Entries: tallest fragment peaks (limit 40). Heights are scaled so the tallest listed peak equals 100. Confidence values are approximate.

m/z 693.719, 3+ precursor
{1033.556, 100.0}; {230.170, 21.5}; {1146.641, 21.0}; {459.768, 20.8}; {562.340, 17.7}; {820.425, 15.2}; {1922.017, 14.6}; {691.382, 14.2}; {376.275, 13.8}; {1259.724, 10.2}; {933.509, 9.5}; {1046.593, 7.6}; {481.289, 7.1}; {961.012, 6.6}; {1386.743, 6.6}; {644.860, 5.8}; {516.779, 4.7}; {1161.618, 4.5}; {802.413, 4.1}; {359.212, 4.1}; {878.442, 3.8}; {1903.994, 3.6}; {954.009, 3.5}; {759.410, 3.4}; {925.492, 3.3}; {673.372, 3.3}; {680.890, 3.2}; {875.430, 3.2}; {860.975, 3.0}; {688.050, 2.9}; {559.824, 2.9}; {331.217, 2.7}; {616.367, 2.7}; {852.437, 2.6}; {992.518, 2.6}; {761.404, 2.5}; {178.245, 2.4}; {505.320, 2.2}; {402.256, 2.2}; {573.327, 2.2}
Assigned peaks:
376.28: y1
505.32: y2
562.34: y3
691.38: y4
820.43: y5
933.51: y6
1046.59: y7
1161.62: y8
860.98: y11++
359.21: b1
402.26: b3++
459.77: b4++
1033.56: b5
1146.64: b6
1259.72: b7
759.41: b9++
852.44: b11++
673.37: y4-H2O
802.41: y5-H2O
331.22: a1
688.05: precursor-NH3+++
230.17: tag ion
Likeliest peptide: (+229.16)-EK(+229.16)SDDILEEGEK(+229.16)
Probability: 0.99
Elemental formula: C81[13C]12H154N17[15N]3O32
Cleavages seen: 10 of 11
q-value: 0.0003
Source protein: tRNA (guanine(27)-N(2))-dimethyltransferase (TRMT1L, Q7Z2T5)
Protein positions: 335-346
Species: Homo sapiens
Neutral mass: 2078.135 Da
Residues whose order the peaks leave open: K2-S3

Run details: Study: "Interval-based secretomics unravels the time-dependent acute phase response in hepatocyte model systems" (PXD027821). Species: Homo sapiens. Sample details: material: secretome (cell culture supernatant). The protease used was trypsin. These spectra were measured on Q Exactive.